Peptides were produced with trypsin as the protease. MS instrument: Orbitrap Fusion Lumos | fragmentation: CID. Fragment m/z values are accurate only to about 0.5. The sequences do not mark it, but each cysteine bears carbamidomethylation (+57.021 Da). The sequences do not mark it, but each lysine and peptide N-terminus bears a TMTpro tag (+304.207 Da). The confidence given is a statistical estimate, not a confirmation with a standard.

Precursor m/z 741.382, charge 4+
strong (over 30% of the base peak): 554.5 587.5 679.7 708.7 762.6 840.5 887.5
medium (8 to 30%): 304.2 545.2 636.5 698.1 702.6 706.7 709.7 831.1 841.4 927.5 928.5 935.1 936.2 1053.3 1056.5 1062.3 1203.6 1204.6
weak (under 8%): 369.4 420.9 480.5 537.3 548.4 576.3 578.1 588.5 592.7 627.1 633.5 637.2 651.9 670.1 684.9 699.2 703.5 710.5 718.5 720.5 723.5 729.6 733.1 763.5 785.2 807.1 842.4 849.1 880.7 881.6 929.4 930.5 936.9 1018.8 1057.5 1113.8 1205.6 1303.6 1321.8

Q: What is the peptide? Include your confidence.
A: KPSTEGGEEHVFESPPVQDER, probability 0.99

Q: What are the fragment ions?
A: 304.2 y2, 369.4 b1^2+, 420.9 y7^2+, 554.5 b10^3+, 587.5 b11^3+, 633.5 b7^2+, 636.5 b12^3+, 651.9 y11^2+, 679.7 b13^3+, 698.1 b8^2+, 708.7 b14^3+, 720.5 y12^2+, 762.6 b9^2+, 831.1 b10^2+, 840.5 y7, 841.4 y7 isotope, 880.7 b11^2+, 887.5 b19^3+, 927.5 y8, 928.5 y8 isotope, 1053.3 b14-H2O^2+, 1056.5 y9, 1057.5 y9 isotope, 1062.3 b14^2+, 1203.6 y10, 1204.6 y10 isotope